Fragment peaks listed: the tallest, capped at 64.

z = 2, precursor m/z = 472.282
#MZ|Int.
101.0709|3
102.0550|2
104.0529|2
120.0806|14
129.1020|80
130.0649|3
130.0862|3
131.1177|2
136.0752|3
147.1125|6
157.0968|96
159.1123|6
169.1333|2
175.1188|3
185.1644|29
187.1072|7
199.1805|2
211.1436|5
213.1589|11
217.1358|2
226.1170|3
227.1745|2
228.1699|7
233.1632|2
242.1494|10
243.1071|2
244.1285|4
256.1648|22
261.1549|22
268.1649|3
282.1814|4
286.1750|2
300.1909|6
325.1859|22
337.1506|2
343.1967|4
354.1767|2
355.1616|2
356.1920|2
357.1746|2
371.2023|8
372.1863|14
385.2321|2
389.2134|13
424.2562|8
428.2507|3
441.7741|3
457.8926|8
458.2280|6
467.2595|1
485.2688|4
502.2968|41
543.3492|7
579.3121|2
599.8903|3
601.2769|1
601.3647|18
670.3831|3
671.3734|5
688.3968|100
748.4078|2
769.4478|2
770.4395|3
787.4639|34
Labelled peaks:
147.11,y1 +K
261.15,y2 +N
389.21,y3 +Q
502.30,y4 +L
601.36,y5 +V
688.40,y6 +S
787.46,y7 +V
157.10,b1 +(carb)-L
256.16,b2 +V
343.20,b3 +S
130.09,y1-NH3
244.13,y2-NH3
371.20,y3-H2O
372.19,y3-NH3
485.27,y4-NH3
670.38,y6-H2O
671.37,y6-NH3
769.45,y7-H2O
770.44,y7-NH3
385.23,y7-H2O++
325.19,b3-H2O
424.26,b4-H2O
129.10,a1
228.17,a2
159.11,internal-VS-CO
185.16,internal-VL-CO
187.11,internal-VS
213.16,internal-VL
242.15,internal-LQ
243.11,internal-QN
268.16,internal-VSV-H2O
282.18,internal-SVL-H2O
286.18,internal-VSV
300.19,internal-SVL
356.19,internal-LQN
428.25,internal-SVLQ
101.07,immonium Q
Likeliest peptide: (carb)-LVSVLQNK
Conf.: 99%
Alternative assignments: none
Modified residues: carbamylation on the N-terminus
Chemical formula: C41H74N12O13
Bond coverage: 7 of 7
Protein: Alanine--tRNA ligase, cytoplasmic (AARS1, P49588)
Measured neutral mass: 942.549 Da
Order taken from the database: none

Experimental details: Sample origin: Homo sapiens. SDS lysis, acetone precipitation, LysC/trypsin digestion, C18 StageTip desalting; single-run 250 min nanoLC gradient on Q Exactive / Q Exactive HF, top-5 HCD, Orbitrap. Sample conditions: material: cell line; strain: 59M. Proteins were proteolysed with trypsin. The data were collected using HCD fragmentation.